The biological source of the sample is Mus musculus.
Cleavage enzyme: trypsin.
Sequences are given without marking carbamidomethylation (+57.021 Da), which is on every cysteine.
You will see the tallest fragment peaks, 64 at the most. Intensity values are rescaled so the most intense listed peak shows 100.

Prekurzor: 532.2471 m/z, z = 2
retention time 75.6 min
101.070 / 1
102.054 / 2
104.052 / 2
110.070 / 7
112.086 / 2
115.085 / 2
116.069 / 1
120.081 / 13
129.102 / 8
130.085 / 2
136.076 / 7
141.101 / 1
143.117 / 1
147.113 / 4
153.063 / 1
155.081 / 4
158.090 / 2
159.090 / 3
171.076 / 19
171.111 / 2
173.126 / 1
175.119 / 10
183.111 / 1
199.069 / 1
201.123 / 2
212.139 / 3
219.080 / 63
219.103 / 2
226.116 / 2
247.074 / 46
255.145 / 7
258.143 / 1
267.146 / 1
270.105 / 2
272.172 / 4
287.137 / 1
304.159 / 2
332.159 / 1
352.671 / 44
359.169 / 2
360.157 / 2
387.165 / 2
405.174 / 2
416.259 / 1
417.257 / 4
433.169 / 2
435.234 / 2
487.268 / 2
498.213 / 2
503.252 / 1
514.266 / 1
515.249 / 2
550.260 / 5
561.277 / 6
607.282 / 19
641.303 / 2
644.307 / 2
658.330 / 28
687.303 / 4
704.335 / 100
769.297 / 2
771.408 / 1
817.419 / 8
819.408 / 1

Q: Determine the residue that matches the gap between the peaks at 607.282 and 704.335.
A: The gap equals 97.053 and corresponds to proline (P), which has a residue mass of 97.053.

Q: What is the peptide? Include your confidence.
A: DMLPGS[Formyl]YPR
Probability: 90%

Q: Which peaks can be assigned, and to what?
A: 704.335 y6 | 219.080 a2 | 247.074 b2 | 352.671 y6²⁺ | 607.282 y5 | 175.119 y1 | 817.419 y7 | 136.076 immonium Y | 255.145 y2-NH3 | 550.260 y4 | 272.172 y2 | 155.081 int(PG) | 687.303 y6-NH3 | 158.090 y1-NH3 | 435.234 y3 | 433.169 int(PGS[Formyl]Y) | 360.157 b3 | 270.105 int(PGS[Formyl]) | 104.052 immonium M | 112.086 immonium R-NH3

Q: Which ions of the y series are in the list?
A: y1, y2, y3, y4, y5, y6 and y7.